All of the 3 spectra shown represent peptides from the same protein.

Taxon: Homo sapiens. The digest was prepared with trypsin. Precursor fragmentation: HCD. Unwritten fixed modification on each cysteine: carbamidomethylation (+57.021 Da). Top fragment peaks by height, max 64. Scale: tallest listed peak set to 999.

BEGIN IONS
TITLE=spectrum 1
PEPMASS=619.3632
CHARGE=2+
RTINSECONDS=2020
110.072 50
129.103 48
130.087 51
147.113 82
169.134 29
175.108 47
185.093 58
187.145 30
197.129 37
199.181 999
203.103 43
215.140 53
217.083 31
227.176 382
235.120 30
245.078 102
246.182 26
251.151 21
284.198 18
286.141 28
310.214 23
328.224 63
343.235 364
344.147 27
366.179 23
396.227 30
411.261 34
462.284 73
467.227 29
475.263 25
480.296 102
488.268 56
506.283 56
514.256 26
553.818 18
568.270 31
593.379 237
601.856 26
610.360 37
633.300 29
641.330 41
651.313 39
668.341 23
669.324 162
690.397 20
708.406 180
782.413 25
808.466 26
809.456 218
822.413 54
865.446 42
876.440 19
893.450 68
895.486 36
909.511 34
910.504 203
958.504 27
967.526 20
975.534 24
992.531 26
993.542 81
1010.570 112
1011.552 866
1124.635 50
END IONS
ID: IITTTN[+0.9840]LHPVK
Conf.: 0.99
Fragment assignments: 110.072 [Imm-H], 129.103 [y1-H2O], 130.087 [y1-NH3], 147.113 [y1], 169.134 [int. PV-CO], 175.108 [int. TT-CO], 185.093 [int. TT-H2O], 187.145 [int. IT-CO], 197.129 [int. PV], 199.181 [a2], 203.103 [int. TT], 215.140 [int. IT], 217.083 [int. TN[+0.9840]], 227.176 [b2], 235.120 [int. HP], 246.182 [y2], 251.151 [int. LH], 310.214 [b3-H2O], 328.224 [b3], 343.235 [y3], 366.179 [int. N[+0.9840]LH], 396.227 [y7-H2O^2], 411.261 [b4-H2O], 462.284 [y4-H2O], 467.227 [int. TN[+0.9840]LH], 480.296 [y4], 506.283 [y9^2], 553.818 [y10-H2O^2], 593.379 [y5], 610.360 [parent-H2O^2], 708.406 [y6], 809.456 [y7], 895.486 [b8], 910.504 [y8], 993.542 [y9-H2O], 1011.552 [y9], 1124.635 [y10]

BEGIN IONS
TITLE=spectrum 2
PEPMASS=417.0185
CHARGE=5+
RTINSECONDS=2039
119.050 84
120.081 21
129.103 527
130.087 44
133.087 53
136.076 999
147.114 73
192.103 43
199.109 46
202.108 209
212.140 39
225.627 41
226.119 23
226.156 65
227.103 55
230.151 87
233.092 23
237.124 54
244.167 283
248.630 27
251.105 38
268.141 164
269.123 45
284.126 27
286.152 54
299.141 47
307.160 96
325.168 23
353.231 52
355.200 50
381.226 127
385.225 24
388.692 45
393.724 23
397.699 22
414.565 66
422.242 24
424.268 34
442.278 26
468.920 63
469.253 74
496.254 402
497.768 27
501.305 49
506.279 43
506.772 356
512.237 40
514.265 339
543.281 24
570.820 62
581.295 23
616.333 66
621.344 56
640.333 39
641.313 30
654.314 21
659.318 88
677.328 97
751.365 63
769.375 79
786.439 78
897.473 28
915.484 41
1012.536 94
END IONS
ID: ERLDYYTKPQ[+0.9840]GLDKEPK
Conf.: 0.99
Fragment assignments: 129.103 [y1-H2O], 130.087 [y1-NH3], 136.076 [Imm-Y], 147.114 [y1], 199.109 [int. PQ[+0.9840]-CO], 212.140 [int. TK-H2O], 226.156 [y2-H2O], 227.103 [int. PQ[+0.9840]], 230.151 [int. TK], 244.167 [y2], 248.630 [b4-H2O^2], 268.141 [b2-H2O], 269.123 [b2-NH3], 284.126 [int. PQ[+0.9840]G], 286.152 [b2], 355.200 [y3-H2O], 381.226 [b3-H2O], 393.724 [y7^2], 414.565 [y11^3], 468.920 [y12^3], 469.253 [y12^3 isotope], 496.254 [b4-H2O], 497.768 [y9-H2O^2], 501.305 [y4], 506.772 [y9^2], 512.237 [int. PQ[+0.9840]GLD], 514.265 [b4], 570.820 [y10^2], 616.333 [y5], 621.344 [y11^2], 640.333 [int. PQ[+0.9840]GLDK], 659.318 [b5-H2O], 677.328 [b5], 786.439 [y7], 897.473 [y8-H2O], 915.484 [y8], 1012.536 [y9]

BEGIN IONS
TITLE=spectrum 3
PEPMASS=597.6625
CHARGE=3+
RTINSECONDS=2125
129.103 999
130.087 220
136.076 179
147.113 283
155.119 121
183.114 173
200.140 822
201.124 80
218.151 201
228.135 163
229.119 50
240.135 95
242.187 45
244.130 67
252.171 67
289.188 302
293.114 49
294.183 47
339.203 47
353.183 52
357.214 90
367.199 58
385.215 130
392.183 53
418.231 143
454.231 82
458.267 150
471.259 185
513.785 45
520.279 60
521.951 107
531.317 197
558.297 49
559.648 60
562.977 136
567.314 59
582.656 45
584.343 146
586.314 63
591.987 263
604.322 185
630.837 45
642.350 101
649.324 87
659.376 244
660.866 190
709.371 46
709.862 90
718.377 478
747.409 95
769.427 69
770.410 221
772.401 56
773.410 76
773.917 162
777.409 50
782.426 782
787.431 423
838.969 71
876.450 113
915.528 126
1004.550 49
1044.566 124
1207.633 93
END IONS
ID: NLKDIYEKQQLEAAK
Conf.: 0.99
Fragment assignments: 129.103 [y1-H2O], 130.087 [y1-NH3], 136.076 [Imm-Y], 147.113 [y1], 200.140 [a2], 201.124 [y2-NH3], 218.151 [y2], 228.135 [b2], 229.119 [int. DI], 242.187 [int. LK], 244.130 [int. KD], 289.188 [y3], 293.114 [int. YE], 339.203 [b3-NH3], 357.214 [int. LKD], 385.215 [y7-H2O^2], 392.183 [int. DIY], 418.231 [y4], 454.231 [b4-NH3], 458.267 [y8^2], 471.259 [b4], 513.785 [y9-H2O^2], 520.279 [int. KDIY], 521.951 [y13^3], 531.317 [y5], 558.297 [b9-NH3^2], 559.648 [y14^3], 567.314 [b5-NH3], 584.343 [b5], 591.987 [parent-NH3^3], 604.322 [y10^2], 630.837 [b10^2], 642.350 [y6-NH3], 659.376 [y6], 660.866 [y11^2], 709.371 [y12-H2O^2], 709.862 [y12-NH3^2], 718.377 [y12^2], 747.409 [b6], 769.427 [y7-H2O], 770.410 [y7-NH3], 773.917 [y13-NH3^2], 782.426 [y13^2], 787.431 [y7], 838.969 [y14^2], 876.450 [b7], 915.528 [y8], 1004.550 [b8], 1044.566 [y9], 1207.633 [y10]

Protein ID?
Ankyrin repeat and MYND domain-containing protein 2 (ANKMY2, Q8IV38).

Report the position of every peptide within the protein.
ERLDYYTKPQGLDKEPK (139-155), IITTTNLHPVK (167-177), NLKDIYEKQQLEAAK (359-373).

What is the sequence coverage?
The sequence coverage is 43 of 441 residues, equal to 10%.